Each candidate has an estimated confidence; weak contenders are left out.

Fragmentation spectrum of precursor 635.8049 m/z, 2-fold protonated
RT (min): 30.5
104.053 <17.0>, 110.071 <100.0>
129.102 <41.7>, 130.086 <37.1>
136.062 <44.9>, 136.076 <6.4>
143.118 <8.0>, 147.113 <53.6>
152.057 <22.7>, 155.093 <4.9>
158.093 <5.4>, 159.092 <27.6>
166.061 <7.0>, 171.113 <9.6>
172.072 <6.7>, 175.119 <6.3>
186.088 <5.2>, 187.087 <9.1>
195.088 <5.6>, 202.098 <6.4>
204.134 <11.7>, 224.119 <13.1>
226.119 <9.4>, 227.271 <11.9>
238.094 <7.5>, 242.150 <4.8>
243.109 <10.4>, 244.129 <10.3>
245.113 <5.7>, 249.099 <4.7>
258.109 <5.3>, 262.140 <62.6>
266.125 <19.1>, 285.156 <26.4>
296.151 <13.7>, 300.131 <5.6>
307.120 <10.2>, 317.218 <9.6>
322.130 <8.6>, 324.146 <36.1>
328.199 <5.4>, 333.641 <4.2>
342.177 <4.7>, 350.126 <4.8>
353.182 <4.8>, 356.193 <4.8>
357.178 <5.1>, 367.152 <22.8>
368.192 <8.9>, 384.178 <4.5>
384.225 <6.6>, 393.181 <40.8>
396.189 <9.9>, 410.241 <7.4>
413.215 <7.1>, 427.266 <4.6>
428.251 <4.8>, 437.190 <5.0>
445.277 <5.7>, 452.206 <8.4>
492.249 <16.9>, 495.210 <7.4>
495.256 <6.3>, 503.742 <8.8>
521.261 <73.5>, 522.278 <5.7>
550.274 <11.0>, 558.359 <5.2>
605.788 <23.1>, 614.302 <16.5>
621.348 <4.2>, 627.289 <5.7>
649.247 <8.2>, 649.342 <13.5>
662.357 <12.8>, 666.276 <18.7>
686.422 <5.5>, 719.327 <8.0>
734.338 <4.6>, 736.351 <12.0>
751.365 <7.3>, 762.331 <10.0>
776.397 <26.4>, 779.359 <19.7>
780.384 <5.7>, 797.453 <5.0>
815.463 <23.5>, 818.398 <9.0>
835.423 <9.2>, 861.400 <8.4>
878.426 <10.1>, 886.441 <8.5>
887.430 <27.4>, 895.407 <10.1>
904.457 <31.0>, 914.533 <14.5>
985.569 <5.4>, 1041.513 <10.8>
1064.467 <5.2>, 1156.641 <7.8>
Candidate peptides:
1) [Carbamyl]-WHQNGLVMDK [0.80]
Neutral mass: 1269.595 Da
Assignments: {"104.053": "M immonium", "110.071": "H immonium", "129.102": "y1-18", "130.086": "y1-17", "143.118": "int GL-28", "147.113": "y1", "159.092": "W immonium", "171.113": "int GL", "172.072": "int NG", "202.098": "a1", "243.109": "int QN", "244.129": "y2-18", "245.113": "y2-17", "262.140": "y2", "266.125": "int HQ", "285.156": "int NGL", "300.131": "int QNG", "333.641": "b5(2+)", "367.152": "b2", "384.225": "int NGLV", "393.181": "y3", "413.215": "int QNGL", "437.190": "int HQNG", "492.249": "y4", "495.210": "b3", "521.261": "y9(2+)", "627.289": "precursor-17(2+)", "649.247": "b5-17", "662.357": "y6", "666.276": "b5", "751.365": "a6", "762.331": "b6-17", "776.397": "y7", "779.359": "b6", "861.400": "b7-17", "878.426": "b7", "886.441": "y8-18", "887.430": "y8-17", "904.457": "y8", "1041.513": "y9"}

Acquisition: Peptides were produced with trypsin as the protease. Fragment ions were generated by HCD.